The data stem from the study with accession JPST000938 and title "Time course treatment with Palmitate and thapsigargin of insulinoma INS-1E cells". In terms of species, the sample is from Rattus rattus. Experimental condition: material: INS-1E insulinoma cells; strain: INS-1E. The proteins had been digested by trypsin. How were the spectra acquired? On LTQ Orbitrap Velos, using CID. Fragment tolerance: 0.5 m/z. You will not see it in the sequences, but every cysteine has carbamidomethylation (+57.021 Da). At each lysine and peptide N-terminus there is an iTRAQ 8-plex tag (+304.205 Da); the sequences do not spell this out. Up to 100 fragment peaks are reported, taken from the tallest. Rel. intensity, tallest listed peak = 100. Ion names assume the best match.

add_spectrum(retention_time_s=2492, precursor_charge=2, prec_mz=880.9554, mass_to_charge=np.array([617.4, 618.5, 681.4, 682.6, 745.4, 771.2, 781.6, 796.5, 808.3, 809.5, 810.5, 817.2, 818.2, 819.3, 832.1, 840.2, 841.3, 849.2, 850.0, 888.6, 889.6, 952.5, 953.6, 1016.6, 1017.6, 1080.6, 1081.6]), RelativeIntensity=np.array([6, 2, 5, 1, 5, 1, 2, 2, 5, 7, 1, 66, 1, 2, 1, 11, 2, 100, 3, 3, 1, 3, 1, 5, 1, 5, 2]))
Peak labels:
681.4  y5
682.6  y5 13C
809.5  b4
810.5  b4 13C
952.5  y7
953.6  y7 13C
1080.6  b6
1081.6  b6 13C
Sequence: M[Oxidation]LEDRDLFVM[Oxidation]R
Confidence: good
PTMs: oxidation on M1 and oxidation on M10
Calculated mass: 1759.8904 Da
Mass error: +3.3 ppm
Explained intensity: 10%
Bonds covered: 2 of 10
From protein: Eukaryotic translation initiation factor 3 subunit A (Eif3a, Q1JU68)
Location: 753-763
Stretches of unproven order: M1-D4, R5-D6, L7-R11